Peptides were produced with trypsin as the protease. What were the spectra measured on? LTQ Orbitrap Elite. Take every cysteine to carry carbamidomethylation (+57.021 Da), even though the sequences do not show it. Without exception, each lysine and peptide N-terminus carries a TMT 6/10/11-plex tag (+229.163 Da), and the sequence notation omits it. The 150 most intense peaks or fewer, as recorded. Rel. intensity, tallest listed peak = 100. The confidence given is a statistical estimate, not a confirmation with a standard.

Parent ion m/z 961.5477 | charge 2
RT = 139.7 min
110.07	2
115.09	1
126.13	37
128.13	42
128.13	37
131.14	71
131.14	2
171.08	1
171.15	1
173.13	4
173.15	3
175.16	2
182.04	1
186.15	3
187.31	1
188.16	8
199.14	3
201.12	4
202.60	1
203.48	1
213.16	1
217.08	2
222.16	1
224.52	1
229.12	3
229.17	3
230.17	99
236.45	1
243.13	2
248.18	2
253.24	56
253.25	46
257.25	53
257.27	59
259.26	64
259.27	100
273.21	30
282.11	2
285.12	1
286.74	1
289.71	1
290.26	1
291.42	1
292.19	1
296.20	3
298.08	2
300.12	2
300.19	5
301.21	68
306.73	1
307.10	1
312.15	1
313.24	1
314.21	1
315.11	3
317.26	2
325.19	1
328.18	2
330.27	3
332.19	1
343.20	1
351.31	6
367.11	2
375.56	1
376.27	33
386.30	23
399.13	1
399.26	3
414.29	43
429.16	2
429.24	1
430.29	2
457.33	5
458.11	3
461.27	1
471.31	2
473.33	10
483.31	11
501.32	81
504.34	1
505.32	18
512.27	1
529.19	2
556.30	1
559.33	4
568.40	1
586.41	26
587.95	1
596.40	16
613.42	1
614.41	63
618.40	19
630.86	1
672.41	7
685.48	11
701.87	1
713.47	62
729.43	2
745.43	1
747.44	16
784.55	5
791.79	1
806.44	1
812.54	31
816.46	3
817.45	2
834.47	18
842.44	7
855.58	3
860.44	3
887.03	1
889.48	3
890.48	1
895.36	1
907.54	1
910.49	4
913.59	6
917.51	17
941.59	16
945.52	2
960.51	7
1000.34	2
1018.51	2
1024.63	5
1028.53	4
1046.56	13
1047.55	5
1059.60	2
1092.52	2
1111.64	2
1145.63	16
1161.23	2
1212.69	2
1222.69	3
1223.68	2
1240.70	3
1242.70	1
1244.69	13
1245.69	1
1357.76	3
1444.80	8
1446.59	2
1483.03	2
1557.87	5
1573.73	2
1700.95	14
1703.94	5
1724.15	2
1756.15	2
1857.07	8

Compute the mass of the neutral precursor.
1921.081 Da, found by subtracting 1.00728 from the m/z and multiplying the difference by 2.

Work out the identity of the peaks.
y1 +K at 376.27, y2 +E at 505.32, y3 +L at 618.40, y4 +E at 747.44, y5 +S at 834.47, b1 +A at 301.21, b2 +I at 414.29, b3 +S at 501.32, b4 +I at 614.41, b5 +V at 713.47, b6 +V at 812.54, b7 +E at 941.59, y4-18 at 729.43, y5-18 at 816.46, y5-17 at 817.45, y6-64 at 917.51, y7-64 at 1046.56, y8-64 at 1145.63, y9-64 at 1244.69, b3-18 at 483.31, b4-18 at 596.40, b8-64 at 1024.63, b10-64 at 1240.70, a1 at 273.21, a2 at 386.30, a3 at 473.33, a4 at 586.41, a5 at 685.48, a6 at 784.55, a7 at 913.59, internal VV-28 at 171.15, internal IS-28 at 173.13, internal VV at 199.14, internal IS at 201.12, internal IV at 213.16, internal SE at 217.08, internal VE at 229.12, internal EL at 243.13, internal ISI-18 at 296.20, internal SIV at 300.19, internal ISI at 314.21, internal VVE at 328.18, internal SIVV at 399.26, tag ion at 230.17, reporter ion at 126.13, reporter ion at 128.13, reporter ion at 128.13, reporter ion at 131.14, reporter ion at 131.14, y9-64 M+1 at 1245.69

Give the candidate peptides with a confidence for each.
AISIVVEM[Oxidation]SELEK
Chance of being right: 99%